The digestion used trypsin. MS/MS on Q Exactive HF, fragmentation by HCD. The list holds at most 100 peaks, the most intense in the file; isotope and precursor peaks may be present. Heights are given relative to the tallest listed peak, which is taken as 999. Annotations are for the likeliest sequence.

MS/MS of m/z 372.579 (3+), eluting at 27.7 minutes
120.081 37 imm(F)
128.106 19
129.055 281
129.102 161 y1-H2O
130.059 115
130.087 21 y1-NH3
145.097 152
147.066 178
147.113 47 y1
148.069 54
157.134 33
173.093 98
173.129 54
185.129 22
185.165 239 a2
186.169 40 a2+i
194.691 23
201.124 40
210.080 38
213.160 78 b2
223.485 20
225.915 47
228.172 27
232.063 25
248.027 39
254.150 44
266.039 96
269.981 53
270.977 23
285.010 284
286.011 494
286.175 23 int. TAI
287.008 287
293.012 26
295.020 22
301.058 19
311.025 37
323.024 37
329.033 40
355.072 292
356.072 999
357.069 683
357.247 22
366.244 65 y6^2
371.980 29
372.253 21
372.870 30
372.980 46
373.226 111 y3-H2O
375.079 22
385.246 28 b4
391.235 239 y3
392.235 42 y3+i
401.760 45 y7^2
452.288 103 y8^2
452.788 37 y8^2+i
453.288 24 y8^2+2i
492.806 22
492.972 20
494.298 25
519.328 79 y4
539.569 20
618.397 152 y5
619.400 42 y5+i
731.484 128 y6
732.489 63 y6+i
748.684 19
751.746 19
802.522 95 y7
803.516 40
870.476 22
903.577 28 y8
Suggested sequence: LVTAIVKPFK
Probability: 99%
Elemental formula: C55H94N12O12; Theoretical neutral mass: 1114.7114 Da; Residues whose order the peaks leave open: L1-V2, P8-F9